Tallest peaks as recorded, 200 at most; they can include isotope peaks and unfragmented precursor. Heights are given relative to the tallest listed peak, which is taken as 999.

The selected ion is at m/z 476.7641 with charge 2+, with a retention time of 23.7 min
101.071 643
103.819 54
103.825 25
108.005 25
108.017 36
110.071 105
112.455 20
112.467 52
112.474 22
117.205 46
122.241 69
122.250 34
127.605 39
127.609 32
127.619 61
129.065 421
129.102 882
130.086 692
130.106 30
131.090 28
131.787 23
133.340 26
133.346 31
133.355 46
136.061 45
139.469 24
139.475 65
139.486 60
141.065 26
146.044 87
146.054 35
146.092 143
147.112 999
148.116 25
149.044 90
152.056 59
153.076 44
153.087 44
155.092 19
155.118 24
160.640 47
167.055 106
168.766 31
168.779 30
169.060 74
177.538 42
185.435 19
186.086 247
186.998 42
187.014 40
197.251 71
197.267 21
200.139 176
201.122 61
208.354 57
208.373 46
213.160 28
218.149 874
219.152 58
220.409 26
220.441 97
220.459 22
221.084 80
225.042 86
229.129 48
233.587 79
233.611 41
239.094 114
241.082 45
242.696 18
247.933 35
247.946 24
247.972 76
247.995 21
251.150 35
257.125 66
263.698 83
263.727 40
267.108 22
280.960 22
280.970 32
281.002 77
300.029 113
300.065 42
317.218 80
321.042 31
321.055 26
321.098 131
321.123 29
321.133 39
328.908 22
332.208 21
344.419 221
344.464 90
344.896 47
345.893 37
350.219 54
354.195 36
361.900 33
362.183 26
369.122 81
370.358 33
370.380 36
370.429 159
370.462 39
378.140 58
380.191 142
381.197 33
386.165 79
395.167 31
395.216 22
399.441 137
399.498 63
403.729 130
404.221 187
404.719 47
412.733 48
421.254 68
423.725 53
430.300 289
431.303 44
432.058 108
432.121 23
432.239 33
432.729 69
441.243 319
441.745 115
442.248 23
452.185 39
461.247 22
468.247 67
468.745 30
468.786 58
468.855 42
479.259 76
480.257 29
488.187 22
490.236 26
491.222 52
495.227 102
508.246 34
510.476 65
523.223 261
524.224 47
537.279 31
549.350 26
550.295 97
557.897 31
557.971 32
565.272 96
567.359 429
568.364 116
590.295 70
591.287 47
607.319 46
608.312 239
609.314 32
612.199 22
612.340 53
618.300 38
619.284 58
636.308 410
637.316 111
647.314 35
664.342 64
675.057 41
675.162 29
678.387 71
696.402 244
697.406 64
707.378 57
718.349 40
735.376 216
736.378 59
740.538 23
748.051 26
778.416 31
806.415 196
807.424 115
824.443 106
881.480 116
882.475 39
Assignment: AGQEHLVAK (confidence 0.99)
Calculated monoisotopic mass: 951.5138 Da | Precursor mass error: -0.1 ppm | Source protein: Leucine--tRNA ligase (leuS, Q8XBN8) | Order not shown by the fragments: none
Annotated peaks:
147.112: y1
218.149: y2
317.218: y3
430.300: y4
567.359: y5
696.402: y6
412.733: y7++
881.480: y8
441.243: y8++
129.065: b2
257.125: b3
386.165: b4
523.223: b5
636.308: b6
735.376: b7
806.415: b8
129.102: y1-H2O
130.086: y1-NH3
200.139: y2-H2O
201.122: y2-NH3
678.387: y6-H2O
403.729: y7-H2O++
404.221: y7-NH3++
432.239: y8-H2O++
432.729: y8-NH3++
618.300: b6-H2O
619.284: b6-NH3
718.349: b7-NH3
101.071: a2
229.129: a3
495.227: a5
608.312: a6
707.378: a7
778.416: a8
468.247: precursor-NH3++
186.086: GQ internal
213.160: LV internal
251.150: HL internal
267.108: EH internal
350.219: HLV internal
362.183: EHL-H2O internal
380.191: EHL internal
395.167: QEH internal
421.254: HLVA internal
452.185: GQEH internal
479.259: EHLV internal
508.246: QEHL internal
110.071: H immonium
130.106: y1-H2O M+1
131.090: y1-NH3 M+1
148.116: y1 M+1
219.152: y2 M+1
381.197: EHL internal M+1
404.719: y7-NH3++ M+1
431.303: y4 M+1
441.745: y8++ M+1
442.248: y8++ M+2
468.745: precursor-NH3++ M+1
524.224: b5 M+1
568.364: y5 M+1
609.314: a6 M+1
637.316: b6 M+1
697.406: y6 M+1
736.378: b7 M+1
807.424: b8 M+1

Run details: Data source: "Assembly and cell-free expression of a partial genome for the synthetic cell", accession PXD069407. The digestion used trypsin. Analysis was carried out on Q Exactive.